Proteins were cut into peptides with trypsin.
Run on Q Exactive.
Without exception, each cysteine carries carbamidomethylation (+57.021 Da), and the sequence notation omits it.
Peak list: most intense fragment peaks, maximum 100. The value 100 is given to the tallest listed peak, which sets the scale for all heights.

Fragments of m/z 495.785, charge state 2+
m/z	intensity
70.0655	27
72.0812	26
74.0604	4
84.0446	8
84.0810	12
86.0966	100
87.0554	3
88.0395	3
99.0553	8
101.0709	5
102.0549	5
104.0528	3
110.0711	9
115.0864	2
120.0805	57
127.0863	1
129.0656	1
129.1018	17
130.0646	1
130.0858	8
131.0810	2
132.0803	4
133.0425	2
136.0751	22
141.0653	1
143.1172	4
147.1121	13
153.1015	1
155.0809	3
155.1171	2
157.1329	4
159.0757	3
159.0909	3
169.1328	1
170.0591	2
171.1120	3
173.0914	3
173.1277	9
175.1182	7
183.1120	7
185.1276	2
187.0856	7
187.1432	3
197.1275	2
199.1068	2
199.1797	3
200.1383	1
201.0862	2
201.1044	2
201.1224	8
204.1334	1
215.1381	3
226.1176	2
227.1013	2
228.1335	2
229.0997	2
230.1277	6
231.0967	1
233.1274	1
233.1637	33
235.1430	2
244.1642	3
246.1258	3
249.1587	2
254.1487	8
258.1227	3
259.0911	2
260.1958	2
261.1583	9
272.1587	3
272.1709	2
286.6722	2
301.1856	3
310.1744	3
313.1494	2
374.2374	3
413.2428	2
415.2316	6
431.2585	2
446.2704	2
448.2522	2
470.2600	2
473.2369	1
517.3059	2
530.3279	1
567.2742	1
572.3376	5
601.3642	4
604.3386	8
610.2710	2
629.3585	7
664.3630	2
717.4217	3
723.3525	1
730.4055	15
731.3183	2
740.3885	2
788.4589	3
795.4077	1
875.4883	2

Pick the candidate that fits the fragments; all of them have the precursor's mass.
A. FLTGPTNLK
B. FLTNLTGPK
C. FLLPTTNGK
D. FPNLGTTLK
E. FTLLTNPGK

A
Number of matched b and y ions: 8 for A, 6 for B, 6 for C, 2 for D and 5 for E.

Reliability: near certain
Annotated peaks:
70.0655,imm P
74.0604,imm T
84.0810,imm K-NH3
86.0966,imm L/I
87.0554,imm N
120.0805,imm F
127.0863,internal GP-CO
129.1018,y1-H2O
130.0858,y1-NH3
131.0810,internal TG-CO
141.0653,internal TG-H2O
147.1121,y1
155.0809,internal GP
159.0757,internal TG
171.1120,internal PT-CO
187.1432,internal LT-CO
197.1275,internal LT-H2O
199.1068,internal PT
200.1383,internal NL-CO
215.1381,internal LT
228.1335,internal NL
233.1637,a2
254.1487,internal LTG-H2O
260.1958,y2
261.1583,b2
272.1587,internal LTG
286.6722,y5^2+
313.1494,internal PTN
374.2374,y3
413.2428,y8-H2O^2+
572.3376,y5
629.3585,y6
730.4055,y7